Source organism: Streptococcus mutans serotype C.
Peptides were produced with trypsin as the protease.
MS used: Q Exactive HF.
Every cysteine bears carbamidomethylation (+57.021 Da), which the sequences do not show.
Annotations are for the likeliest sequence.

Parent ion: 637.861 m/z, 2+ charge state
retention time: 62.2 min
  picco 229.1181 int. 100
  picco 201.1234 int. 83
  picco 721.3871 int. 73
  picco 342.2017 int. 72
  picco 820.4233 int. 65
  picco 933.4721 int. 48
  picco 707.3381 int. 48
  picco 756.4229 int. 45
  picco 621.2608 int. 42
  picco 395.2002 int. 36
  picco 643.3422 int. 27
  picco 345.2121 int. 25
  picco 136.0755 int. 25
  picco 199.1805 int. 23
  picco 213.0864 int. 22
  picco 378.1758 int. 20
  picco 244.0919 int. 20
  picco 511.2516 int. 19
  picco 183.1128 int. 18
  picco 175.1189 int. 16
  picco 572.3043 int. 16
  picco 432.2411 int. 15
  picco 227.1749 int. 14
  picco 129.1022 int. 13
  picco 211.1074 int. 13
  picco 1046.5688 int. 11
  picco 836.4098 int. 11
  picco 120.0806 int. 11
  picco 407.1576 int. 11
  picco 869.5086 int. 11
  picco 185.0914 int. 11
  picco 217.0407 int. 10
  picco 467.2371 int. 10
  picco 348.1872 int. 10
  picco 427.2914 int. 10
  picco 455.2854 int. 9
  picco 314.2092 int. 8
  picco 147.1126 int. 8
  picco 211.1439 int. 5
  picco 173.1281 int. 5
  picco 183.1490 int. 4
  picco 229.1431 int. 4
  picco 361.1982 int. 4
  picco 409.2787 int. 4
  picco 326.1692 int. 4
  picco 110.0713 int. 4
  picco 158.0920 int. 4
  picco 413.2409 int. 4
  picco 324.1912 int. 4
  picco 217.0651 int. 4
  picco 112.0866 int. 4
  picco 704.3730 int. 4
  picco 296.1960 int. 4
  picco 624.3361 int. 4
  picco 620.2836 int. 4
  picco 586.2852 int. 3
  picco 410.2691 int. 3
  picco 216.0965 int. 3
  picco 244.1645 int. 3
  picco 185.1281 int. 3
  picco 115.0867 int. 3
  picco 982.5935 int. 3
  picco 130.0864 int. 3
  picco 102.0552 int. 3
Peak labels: y1-H2O+ 129.1022, y1-NH3+ 130.0864, y1+ 147.1126, SP internal 185.0914, IA internal 185.1281, LI-CO internal 199.1805, a2+ 201.1234, b2-H2O+ 211.1074, LI internal 227.1749, b2+ 229.1181, a3+ 314.2092, b3-H2O+ 324.1912, b3+ 342.2017, y3+ 345.2121, a4+ 427.2914, y4+ 432.2411, b4+ 455.2854, y11-H2O++ 572.3043, y7-CH4SO+ 643.3422, y7+ 707.3381, y8-CH4SO+ 756.4229, y8+ 820.4233, y9-CH4SO+ 869.5086, y10-CH4SO+ 982.5935
Candidate peptides:
- IDLIIAGM(+15.99)SPTK	90%
PTMs: oxidation on M8
Monoisotopic mass: 1273.6952 Da
Backbone bonds with an ion: 7 of 11
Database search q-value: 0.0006
Another precursor seems to contribute: EVLPDPLYNSK (2+), giving y3+ 348.1872, y4+ 511.2516, y5+ 624.3361, y6+ 721.3871, y7+ 836.4098, y8+ 933.4721